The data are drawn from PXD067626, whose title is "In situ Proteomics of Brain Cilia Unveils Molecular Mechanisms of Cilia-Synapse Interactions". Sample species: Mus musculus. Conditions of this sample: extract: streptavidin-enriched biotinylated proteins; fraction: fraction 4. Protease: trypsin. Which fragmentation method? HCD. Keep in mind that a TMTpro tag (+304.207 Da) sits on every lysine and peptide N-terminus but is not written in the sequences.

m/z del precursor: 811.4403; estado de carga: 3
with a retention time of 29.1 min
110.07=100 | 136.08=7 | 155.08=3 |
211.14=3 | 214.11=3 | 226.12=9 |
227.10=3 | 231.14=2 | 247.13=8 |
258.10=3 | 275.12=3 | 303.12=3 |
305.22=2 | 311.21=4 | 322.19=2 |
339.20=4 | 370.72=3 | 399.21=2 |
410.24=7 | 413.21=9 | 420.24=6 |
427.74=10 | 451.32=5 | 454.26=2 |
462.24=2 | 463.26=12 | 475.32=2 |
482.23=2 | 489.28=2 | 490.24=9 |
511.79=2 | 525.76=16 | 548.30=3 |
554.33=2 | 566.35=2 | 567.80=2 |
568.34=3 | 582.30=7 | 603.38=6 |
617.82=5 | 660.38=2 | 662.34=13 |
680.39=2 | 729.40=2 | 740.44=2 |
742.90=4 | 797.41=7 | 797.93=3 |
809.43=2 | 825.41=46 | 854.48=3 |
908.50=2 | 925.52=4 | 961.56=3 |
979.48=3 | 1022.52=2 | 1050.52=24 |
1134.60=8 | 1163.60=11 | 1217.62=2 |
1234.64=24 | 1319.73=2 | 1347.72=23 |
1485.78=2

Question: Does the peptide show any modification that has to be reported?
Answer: No modifications to list.

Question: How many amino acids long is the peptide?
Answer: Length: 16 residues.

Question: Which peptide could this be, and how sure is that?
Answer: AVQHNAPLYPEVENDK
Est. probability: 99%

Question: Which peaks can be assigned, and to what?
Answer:
H immonium 110.07
Y immonium 136.08
whole tag 305.22
b4^2 370.72
b5^2 427.74
y1 451.32
b6-H2O^2 454.26
b6^2 463.26
b2 475.32
b7^2 511.79
y2 566.35
y7^2 567.80
b8^2 568.34
b3 603.38
y3 680.39
b4 740.44
y4 809.43
b5 854.48
y5 908.50
b6 925.52
y7 1134.60